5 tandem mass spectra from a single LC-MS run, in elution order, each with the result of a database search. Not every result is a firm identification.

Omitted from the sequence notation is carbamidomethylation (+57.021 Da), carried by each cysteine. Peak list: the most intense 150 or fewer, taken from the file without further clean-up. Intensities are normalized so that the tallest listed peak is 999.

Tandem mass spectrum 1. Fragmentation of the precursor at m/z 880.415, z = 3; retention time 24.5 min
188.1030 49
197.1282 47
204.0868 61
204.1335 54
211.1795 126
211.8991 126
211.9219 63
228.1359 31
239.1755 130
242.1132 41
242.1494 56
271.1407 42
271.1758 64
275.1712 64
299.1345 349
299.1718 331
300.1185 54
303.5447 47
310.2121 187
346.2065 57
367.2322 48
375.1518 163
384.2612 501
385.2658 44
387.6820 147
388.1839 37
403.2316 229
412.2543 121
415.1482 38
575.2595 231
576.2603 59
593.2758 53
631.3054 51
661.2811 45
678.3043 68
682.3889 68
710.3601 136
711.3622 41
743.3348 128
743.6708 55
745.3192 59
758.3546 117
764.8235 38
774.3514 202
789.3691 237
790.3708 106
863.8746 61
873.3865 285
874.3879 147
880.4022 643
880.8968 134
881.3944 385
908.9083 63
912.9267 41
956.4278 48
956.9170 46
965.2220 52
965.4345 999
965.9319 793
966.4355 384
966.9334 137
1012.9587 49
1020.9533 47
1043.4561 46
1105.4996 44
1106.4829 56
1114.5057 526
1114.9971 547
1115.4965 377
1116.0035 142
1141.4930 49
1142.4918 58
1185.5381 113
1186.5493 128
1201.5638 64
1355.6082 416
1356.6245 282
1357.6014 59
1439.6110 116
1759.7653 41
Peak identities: 204.1335 -> y2, 242.1132 -> QP[+15.9949] internal, 242.1494 -> b3, 271.1758 -> a4, 275.1712 -> y3, 299.1345 -> P[+15.9949]GQ internal, 299.1718 -> b4, 300.1185 -> P[+15.9949]GE internal, 346.2065 -> y4, 384.2612 -> a5, 385.2658 -> a5 M+1, 403.2316 -> y5, 412.2543 -> b5, 575.2595 -> P[+15.9949]GPP[+15.9949]GH internal, 576.2603 -> P[+15.9949]GPP[+15.9949]GH internal M+1, 593.2758 -> y13^2, 678.3043 -> y15^2, 789.3691 -> y9, 790.3708 -> y9 M+1, 908.9083 -> y20^2, 956.4278 -> y21-18^2, 956.9170 -> y21-17^2, 965.4345 -> y21^2, 965.9319 -> y21^2 M+1, 966.4355 -> y21^2 M+2, 966.9334 -> y21^2 M+3, 1020.9533 -> y22-17^2, 1105.4996 -> y24-18^2, 1114.5057 -> y24^2, 1185.5381 -> y13, 1186.5493 -> y13 M+1, 1355.6082 -> y15, 1759.7653 -> y19
Proposed sequence: GLAGLP[+15.9949]GQP[+15.9949]GPP[+15.9949]GHP[+15.9949]GPP[+15.9949]GEP[+15.9949]GTDGAAGK, probability 35%; else something else, probability 65%

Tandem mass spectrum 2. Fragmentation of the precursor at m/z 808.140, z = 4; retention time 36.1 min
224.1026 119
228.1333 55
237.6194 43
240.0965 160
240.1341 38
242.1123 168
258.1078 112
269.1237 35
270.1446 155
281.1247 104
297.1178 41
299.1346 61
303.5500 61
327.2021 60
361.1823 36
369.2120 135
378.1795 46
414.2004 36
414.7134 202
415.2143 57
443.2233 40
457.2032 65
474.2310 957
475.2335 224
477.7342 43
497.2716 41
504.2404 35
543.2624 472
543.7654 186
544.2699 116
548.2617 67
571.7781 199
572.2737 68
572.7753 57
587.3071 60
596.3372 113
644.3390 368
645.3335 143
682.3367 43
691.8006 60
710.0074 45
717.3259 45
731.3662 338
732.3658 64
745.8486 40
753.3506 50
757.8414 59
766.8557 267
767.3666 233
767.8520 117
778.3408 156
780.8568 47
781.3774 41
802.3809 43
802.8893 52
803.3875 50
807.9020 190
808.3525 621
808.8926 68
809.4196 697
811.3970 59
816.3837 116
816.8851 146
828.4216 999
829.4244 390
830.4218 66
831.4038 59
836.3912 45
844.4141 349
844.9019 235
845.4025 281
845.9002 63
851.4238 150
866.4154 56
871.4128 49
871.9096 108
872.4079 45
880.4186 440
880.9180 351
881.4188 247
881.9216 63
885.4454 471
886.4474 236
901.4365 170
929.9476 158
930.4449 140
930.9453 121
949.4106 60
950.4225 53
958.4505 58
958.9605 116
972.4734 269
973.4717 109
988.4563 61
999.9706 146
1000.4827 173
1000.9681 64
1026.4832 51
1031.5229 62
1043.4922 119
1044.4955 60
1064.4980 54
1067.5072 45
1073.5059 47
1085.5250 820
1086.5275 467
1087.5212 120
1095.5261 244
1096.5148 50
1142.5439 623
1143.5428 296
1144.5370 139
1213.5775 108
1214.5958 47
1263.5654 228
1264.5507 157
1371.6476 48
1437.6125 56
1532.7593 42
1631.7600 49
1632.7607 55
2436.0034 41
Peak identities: 224.1026 -> b3-18, 228.1333 -> VGA internal, 237.6194 -> y4^2, 240.0965 -> GP[+15.9949]S-18 internal, 242.1123 -> b3, 258.1078 -> GP[+15.9949]S internal, 270.1446 -> P[+15.9949]GV internal, 281.1247 -> b4-18, 299.1346 -> b4, 327.2021 -> VVGA internal, 361.1823 -> y3, 369.2120 -> P[+15.9949]GVV internal, 378.1795 -> b5-18, 414.7134 -> y8^2, 415.2143 -> y8^2 M+1, 443.2233 -> y9^2, 457.2032 -> y4-17, 474.2310 -> y4, 475.2335 -> y4 M+1, 477.7342 -> y10-18^2, 497.2716 -> P[+15.9949]GVVGA internal, 543.2624 -> y11^2, 543.7654 -> y11^2 M+1, 544.2699 -> y11^2 M+2, 571.7781 -> y12^2, 587.3071 -> y5, 644.3390 -> y6, 717.3259 -> b16^2, 731.3662 -> y7, 732.3658 -> y7 M+1, 757.8414 -> b17-18^2, 766.8557 -> b17^2, 778.3408 -> b9, 811.3970 -> y8-17, 816.3837 -> b18^2, 816.8851 -> b18^2 M+1, 828.4216 -> y8, 829.4244 -> y8 M+1, 830.4218 -> y8 M+2, 836.3912 -> b19-17^2, 844.9019 -> b19^2, 845.4025 -> b19^2 M+1, 845.9002 -> b19^2 M+2, 871.4128 -> b20-18^2, 871.9096 -> b20-17^2, 872.4079 -> b20-17^2 M+1, 880.4186 -> b20^2, 880.9180 -> b20^2 M+1, 881.4188 -> b20^2 M+2, 881.9216 -> b20^2 M+3, 885.4454 -> y9, 886.4474 -> y9 M+1, 929.9476 -> b21^2, 930.4449 -> b21^2 M+1, 930.9453 -> b21^2 M+2, 949.4106 -> b11, 950.4225 -> b11 M+1, 958.4505 -> b22^2, 958.9605 -> b22^2 M+1, 972.4734 -> y10, 973.4717 -> y10 M+1, 999.9706 -> b23-18^2, 1064.4980 -> b25-17^2, 1067.5072 -> y11-18, 1085.5250 -> y11, 1086.5275 -> y11 M+1, 1087.5212 -> y11 M+2, 1142.5439 -> y12, 1143.5428 -> y12 M+1, 1144.5370 -> y12 M+2, 1213.5775 -> y13, 1263.5654 -> b14, 1371.6476 -> y15, 1631.7600 -> b18, 1632.7607 -> b18 M+1
Proposed sequence: GPSGPP[+15.9949]GPDGNKGEP[+15.9949]GVVGAVGTAGP[+15.9949]SGPSGLP[+15.9949]GER, probability 70%; else something else, probability 30%

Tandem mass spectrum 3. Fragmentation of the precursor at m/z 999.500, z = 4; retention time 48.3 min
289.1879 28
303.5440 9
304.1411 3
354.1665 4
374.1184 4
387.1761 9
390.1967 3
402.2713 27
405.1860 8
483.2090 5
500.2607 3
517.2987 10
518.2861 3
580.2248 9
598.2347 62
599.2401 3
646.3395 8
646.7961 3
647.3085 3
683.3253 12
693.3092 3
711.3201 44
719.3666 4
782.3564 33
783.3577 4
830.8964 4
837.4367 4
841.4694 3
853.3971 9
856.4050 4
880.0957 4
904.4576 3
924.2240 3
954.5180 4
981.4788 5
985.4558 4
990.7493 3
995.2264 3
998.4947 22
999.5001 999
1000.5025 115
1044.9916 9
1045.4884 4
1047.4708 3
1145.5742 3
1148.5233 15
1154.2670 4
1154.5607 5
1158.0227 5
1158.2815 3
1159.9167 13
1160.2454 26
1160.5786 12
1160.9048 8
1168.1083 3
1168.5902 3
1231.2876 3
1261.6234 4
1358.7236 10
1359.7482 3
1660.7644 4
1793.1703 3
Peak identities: 390.1967 -> y4, 719.3666 -> y7, 782.3564 -> y14^2, 830.8964 -> y15^2, 856.4050 -> y8, 985.4558 -> y9, 1044.9916 -> y21^2, 1045.4884 -> y21^2 M+1, 1148.5233 -> y10, 1159.9167 -> y35^3, 1160.2454 -> y35^3 M+1, 1160.5786 -> y35^3 M+2, 1160.9048 -> y35^3 M+3, 1231.2876 -> y37^3, 1261.6234 -> y11, 1660.7644 -> y15
Proposed sequence: SN[+0.9840]VTLPAPRPPPQPGGHTVGAGVGSPSSQLYEHTVEGGEK with an M+2 precursor, probability 50%; else SNVTLPAPRPPPQ[+0.9840]PGGHTVGAGVGSPSSQLYEHTVEGGEK with an M+2 precursor, probability 20%; else SNVTLPAPRPPPQPGGHTVGAGVGSPSSQLYEHTVEGGEK with an M+3 precursor, probability 20%
A deamidated peptide is hard to tell from a heavier isotope of the unmodified one.
Protein match: Tenascin-X (TNXB, P22105)

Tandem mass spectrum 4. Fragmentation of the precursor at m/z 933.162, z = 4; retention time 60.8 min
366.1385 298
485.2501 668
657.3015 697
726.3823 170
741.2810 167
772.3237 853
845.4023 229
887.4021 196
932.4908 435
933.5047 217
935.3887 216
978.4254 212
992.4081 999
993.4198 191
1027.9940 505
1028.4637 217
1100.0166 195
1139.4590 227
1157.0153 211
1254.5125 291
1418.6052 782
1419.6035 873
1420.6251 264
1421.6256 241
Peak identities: 485.2501 -> y3, 657.3015 -> y5, 772.3237 -> y6, 887.4021 -> b10, 935.3887 -> y7, 992.4081 -> y8, 993.4198 -> y8 M+1, 1027.9940 -> b23^2, 1100.0166 -> b25^2, 1139.4590 -> y9, 1157.0153 -> b27^2, 1254.5125 -> y10, 1420.6251 -> b16-17, 1421.6256 -> b16-17 M+1
Proposed sequence: GPQGHQGPAGPP[+15.9949]GP[+15.9949]P[+15.9949]GPP[+15.9949]GPPGVSGGGYDFGYDGDFYR, probability 10%; else GPQGHQGPAGP[+15.9949]P[+15.9949]GPP[+15.9949]GPP[+15.9949]GPPGVSGGGYDFGYDGDFYR, probability 10%; else GPQGHQGPAGPP[+15.9949]GP[+15.9949]P[+15.9949]GPPGPP[+15.9949]GVSGGGYDFGYDGDFYR, probability 10%; else GPQGHQGPAGP[+15.9949]P[+15.9949]GPP[+15.9949]GPPGPP[+15.9949]GVSGGGYDFGYDGDFYR, probability 10%; else something else, probability 60%
The fragments leave the site open.

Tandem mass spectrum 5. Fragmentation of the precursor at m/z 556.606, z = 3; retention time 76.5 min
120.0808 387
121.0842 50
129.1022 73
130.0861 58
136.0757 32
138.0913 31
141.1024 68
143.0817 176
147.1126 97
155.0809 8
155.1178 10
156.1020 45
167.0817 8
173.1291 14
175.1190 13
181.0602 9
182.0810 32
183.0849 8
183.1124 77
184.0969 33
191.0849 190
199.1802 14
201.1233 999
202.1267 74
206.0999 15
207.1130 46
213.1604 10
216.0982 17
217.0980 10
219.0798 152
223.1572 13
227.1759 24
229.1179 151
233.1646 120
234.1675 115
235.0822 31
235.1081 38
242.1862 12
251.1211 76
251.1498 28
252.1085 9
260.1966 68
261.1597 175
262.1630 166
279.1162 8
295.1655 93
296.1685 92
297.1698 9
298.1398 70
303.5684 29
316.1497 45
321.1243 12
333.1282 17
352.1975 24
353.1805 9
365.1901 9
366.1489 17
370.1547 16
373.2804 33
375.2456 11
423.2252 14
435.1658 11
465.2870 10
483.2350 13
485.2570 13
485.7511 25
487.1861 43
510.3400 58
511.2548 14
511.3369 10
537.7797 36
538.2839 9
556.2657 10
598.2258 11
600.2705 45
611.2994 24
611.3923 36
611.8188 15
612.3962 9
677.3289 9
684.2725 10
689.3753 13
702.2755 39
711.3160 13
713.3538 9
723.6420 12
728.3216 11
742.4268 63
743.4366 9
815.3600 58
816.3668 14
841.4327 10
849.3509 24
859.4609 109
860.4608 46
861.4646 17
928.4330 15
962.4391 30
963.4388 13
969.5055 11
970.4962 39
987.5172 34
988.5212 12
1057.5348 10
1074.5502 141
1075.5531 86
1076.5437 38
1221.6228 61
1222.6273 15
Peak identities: 120.0808 -> F immonium, 121.0842 -> F immonium M+1, 129.1022 -> y1-18, 130.0861 -> y1-17, 147.1126 -> y1, 191.0849 -> SM-28 internal, 199.1802 -> II-28 internal, 201.1233 -> a2, 202.1267 -> a2 M+1, 207.1130 -> FS-28 internal, 216.0982 -> SQ internal, 217.0980 -> FS-18 internal, 219.0798 -> SM internal, 223.1572 -> HI-28 internal, 227.1759 -> II internal, 229.1179 -> b2, 235.1081 -> FS internal, 242.1862 -> y2-18, 251.1211 -> MF-28 internal, 251.1498 -> HI internal, 260.1966 -> y2, 279.1162 -> MF internal, 298.1398 -> b3-18, 316.1497 -> b3, 352.1975 -> THI internal, 366.1489 -> SMF internal, 370.1547 -> MTH internal, 373.2804 -> y3, 483.2350 -> MTHI internal, 510.3400 -> y4, 611.3923 -> y5, 612.3962 -> y5 M+1, 742.4268 -> y6, 743.4366 -> y6 M+1
Proposed sequence: DLSMFSQN[+0.9840]MTHIIK with an M+2 precursor, probability 70%; else DLSMFSQ[+0.9840]NMTHIIK with an M+2 precursor, probability 20%
Protein match: Collagen alpha-6(VI) chain (COL6A6, A6NMZ7)

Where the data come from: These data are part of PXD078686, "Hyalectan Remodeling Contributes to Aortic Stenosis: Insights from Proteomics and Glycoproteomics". The specimen is from Homo sapiens. Human aortic valve leaflets from heart transplant donors (controls) and from patients with calcific aortic valve disease, the latter split into noncalcified and calcified regions, were profiled by extracellular matrix proteomics to study hyalectan remodelling. This dataset holds the guanidine hydrochloride (core matrisome) extracts. Proteins were digested with trypsin. Run on Q Exactive HF, fragmented with HCD.